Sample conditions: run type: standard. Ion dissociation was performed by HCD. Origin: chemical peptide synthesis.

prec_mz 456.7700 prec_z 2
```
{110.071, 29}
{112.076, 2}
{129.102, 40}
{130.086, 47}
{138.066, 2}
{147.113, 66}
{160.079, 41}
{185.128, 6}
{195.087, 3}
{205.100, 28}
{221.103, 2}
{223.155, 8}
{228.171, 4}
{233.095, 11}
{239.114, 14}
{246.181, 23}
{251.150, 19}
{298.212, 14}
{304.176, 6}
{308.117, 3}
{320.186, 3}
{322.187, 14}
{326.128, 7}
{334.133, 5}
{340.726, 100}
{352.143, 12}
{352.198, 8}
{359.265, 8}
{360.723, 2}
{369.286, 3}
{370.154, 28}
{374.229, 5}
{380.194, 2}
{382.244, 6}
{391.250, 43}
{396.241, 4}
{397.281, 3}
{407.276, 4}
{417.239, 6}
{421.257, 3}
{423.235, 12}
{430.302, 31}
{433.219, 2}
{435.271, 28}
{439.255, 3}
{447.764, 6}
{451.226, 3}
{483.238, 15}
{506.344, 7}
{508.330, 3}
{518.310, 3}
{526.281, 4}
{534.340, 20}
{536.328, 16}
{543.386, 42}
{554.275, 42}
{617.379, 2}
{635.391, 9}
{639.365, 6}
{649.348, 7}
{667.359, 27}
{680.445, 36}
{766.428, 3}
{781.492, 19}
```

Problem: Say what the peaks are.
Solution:
147.11	y1 +K
246.18	y2 +V
359.27	y3 +L
430.30	y4 +A
543.39	y5 +L
680.45	y6 +H
340.73	y6(2+)
781.49	y7 +T
391.25	y7(2+)
233.10	b2 +MT
370.15	b3 +H
483.24	b4 +L
554.28	b5 +A
667.36	b6 +L
766.43	b7 +V
129.10	y1-H2O
130.09	y1-NH3
228.17	y2-H2O
382.24	y7-H2O(2+)
352.14	b3-H2O
649.35	b6-H2O
205.10	a2
526.28	a5
639.37	a6
447.76	precursor-H2O(2+)
185.13	LA internal
221.10	TH-H2O internal
223.16	HL-CO internal
239.11	TH internal
251.15	HL internal
298.21	LAL internal
322.19	HLA internal
352.20	THL internal
397.28	LALV internal
423.24	THLA internal
435.27	HLAL internal
110.07	imm(H)

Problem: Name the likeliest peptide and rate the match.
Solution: MTHLALVK (high)

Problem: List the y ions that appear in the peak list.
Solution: y1, y2, y3, y4, y5, y6 and y7.

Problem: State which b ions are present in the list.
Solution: b2, b3, b4, b5, b6 and b7.